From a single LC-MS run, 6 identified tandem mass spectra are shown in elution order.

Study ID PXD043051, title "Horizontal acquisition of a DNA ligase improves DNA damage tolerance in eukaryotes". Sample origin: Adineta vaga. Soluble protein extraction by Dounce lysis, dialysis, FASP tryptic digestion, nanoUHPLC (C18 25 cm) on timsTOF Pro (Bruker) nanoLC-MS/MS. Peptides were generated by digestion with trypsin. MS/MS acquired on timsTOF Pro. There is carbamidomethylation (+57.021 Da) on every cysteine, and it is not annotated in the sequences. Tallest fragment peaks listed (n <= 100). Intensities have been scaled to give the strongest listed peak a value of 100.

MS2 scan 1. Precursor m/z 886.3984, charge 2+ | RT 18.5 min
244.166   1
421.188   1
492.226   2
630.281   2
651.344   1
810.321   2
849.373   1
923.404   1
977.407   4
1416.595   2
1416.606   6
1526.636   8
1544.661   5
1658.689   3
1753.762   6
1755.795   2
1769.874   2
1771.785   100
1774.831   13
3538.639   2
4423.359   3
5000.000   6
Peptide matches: {"LNQPDGHSLGTCANCK": "strong, 90%"}
PTMs: only the fixed ones
Precursor error: +2.5 ppm
Matched intensity: 71%
Labelled peaks:
421.188	y3
492.226	y4
810.321	y7
923.404	y8
1416.595	y13
1544.661	y14
1658.689	y15
849.373	b8
1526.636	y14-H2O
1771.785	parent

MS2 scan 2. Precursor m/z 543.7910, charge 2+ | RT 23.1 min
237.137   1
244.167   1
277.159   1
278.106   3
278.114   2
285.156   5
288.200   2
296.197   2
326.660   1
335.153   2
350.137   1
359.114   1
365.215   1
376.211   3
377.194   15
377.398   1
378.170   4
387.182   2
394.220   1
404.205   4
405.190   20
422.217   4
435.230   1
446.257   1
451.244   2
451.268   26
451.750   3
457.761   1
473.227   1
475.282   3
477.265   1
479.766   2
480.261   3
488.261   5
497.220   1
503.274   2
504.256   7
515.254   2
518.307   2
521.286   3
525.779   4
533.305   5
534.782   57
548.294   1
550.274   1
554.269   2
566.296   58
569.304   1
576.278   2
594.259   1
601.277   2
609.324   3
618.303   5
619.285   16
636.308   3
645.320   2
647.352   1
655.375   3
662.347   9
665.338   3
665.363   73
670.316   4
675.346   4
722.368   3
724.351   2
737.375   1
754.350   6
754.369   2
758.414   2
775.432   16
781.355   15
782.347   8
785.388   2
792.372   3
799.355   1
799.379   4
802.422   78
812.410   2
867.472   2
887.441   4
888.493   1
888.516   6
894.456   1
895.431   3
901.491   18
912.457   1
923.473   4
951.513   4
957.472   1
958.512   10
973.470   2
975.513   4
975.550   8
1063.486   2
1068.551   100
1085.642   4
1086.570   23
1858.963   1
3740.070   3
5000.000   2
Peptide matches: {"QGVHVDYIR": "very strong, 99%"}
PTMs: none
Precursor error: +5.2 ppm
Matched intensity: 61%
Labelled peaks:
288.200	y2
451.268	y3
566.296	y4
665.363	y5
802.422	y6
901.491	y7
451.244	y7^2+
958.512	y8
479.766	y8^2+
285.156	b3
422.217	b4
521.286	b5
636.308	b6
799.379	b7
912.457	b8
647.352	y5-H2O
785.388	y6-NH3
404.205	b4-H2O
405.190	b4-NH3
503.274	b5-H2O
504.256	b5-NH3
618.303	b6-H2O
619.285	b6-NH3
781.355	b7-H2O
782.347	b7-NH3
894.456	b8-H2O
895.431	b8-NH3
394.220	a4
534.782	parent-H2O^2+
1086.570	parent
237.137	internal VH
378.170	internal VDY

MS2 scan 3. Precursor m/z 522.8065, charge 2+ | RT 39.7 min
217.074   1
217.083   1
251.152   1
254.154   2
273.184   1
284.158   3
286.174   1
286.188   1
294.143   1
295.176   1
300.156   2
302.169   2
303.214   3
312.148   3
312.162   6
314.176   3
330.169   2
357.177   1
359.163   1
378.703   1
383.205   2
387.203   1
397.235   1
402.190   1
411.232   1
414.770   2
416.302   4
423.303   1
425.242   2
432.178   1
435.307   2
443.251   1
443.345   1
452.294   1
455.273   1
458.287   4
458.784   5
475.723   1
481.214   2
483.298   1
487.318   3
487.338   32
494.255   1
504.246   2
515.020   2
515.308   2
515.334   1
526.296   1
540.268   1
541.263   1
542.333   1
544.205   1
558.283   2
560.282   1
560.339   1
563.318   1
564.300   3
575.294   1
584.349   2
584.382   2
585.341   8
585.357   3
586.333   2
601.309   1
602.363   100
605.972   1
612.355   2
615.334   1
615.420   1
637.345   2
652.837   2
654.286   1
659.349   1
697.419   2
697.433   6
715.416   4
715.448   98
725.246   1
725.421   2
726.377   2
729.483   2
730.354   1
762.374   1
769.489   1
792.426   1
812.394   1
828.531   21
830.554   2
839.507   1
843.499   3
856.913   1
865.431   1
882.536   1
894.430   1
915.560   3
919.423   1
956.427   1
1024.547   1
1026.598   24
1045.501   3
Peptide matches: {"ESIIDAIKR": "very strong, 99%"}
PTMs: none
Precursor error: +0.9 ppm
Matched intensity: 66%
Labelled peaks:
303.214	y2
416.302	y3
487.338	y4
602.363	y5
715.448	y6
828.531	y7
414.770	y7^2+
915.560	y8
458.287	y8^2+
217.083	b2
330.169	b3
443.251	b4
558.283	b5
286.188	y2-NH3
584.349	y5-H2O
585.341	y5-NH3
697.433	y6-H2O
425.242	b4-H2O
540.268	b5-H2O
302.169	a3
300.156	internal IDA

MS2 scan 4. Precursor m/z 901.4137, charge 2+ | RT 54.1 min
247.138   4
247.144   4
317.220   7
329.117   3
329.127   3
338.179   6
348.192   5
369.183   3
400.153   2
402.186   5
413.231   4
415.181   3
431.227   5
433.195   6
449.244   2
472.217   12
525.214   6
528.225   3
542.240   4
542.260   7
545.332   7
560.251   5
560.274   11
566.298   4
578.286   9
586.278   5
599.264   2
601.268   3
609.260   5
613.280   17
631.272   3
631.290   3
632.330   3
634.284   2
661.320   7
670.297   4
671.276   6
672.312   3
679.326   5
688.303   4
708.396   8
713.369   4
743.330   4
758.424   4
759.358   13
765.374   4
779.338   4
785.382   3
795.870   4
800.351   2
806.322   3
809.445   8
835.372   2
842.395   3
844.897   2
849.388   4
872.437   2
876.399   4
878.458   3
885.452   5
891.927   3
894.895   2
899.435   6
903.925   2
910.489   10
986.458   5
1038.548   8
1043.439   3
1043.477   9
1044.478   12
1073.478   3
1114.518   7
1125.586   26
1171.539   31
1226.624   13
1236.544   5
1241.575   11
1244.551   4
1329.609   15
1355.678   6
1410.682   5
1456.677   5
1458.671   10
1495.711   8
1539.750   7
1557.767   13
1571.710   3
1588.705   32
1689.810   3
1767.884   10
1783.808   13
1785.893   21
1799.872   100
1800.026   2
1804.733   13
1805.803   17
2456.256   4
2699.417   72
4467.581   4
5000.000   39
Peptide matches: {"NVMGASAGAGSGEFDIYR": "very strong, 99%"}
PTMs: none
Precursor error: +1.5 ppm
Matched intensity: 23%
Labelled peaks:
338.179	y2
566.298	y4
713.369	y5
842.395	y6
899.435	y7
986.458	y8
1043.477	y9
1114.518	y10
1171.539	y11
586.278	y11^2+
1329.609	y13
1588.705	y16
402.186	b4
560.251	b6
631.290	b7
688.303	b8
759.358	b9
1236.544	b14
1571.710	y16-NH3
835.372	y17-H2O^2+
542.240	b6-H2O
613.280	b7-H2O
670.297	b8-H2O
671.276	b8-NH3

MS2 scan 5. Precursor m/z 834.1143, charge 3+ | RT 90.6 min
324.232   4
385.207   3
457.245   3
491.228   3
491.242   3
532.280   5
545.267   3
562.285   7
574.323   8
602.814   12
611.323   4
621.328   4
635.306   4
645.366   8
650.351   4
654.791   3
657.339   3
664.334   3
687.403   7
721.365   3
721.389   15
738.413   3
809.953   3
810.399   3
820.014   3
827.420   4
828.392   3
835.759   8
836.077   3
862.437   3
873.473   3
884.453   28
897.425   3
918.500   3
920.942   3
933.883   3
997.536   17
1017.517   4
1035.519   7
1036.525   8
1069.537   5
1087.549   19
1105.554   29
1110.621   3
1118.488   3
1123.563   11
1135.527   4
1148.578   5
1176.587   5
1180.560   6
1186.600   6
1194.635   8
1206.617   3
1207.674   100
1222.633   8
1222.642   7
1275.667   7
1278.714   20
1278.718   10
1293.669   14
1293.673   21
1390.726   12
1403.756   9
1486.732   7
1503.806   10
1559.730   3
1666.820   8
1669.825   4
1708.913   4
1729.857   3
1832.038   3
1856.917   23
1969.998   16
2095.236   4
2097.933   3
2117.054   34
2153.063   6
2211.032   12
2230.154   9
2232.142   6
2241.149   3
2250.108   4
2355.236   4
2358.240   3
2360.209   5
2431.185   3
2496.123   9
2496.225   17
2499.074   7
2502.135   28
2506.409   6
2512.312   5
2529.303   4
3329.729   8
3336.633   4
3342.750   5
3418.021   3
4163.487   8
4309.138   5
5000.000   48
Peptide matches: {"KSTGVTLFDSSVSPLIFADQFIK": "strong, 90%"}
PTMs: none
Precursor error: -2.0 ppm
Matched intensity: 16%
Labelled peaks:
650.351	y5
721.389	y6
1278.714	y11
574.323	b6
687.403	b7
1036.525	b10
1123.563	b11
562.285	b11^2+
1222.633	b12
2241.149	b21
1105.554	b11-H2O
602.814	b12-H2O^2+
1194.635	a12

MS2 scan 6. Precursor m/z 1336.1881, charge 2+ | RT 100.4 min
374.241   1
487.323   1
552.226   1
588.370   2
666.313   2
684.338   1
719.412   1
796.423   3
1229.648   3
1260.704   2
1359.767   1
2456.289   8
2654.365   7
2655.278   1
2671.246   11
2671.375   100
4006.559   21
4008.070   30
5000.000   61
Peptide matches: {"QSPQEILNEWSVNLNSLMTIINK": "strong, 90%"}
PTMs: none
Precursor error: -2.6 ppm
Matched intensity: 46%
Labelled peaks:
374.241	y3
487.323	y4
588.370	y5
719.412	y6
1260.704	y11
1359.767	y12
2456.289	y21
796.423	b7
666.313	b6-NH3
2671.375	parent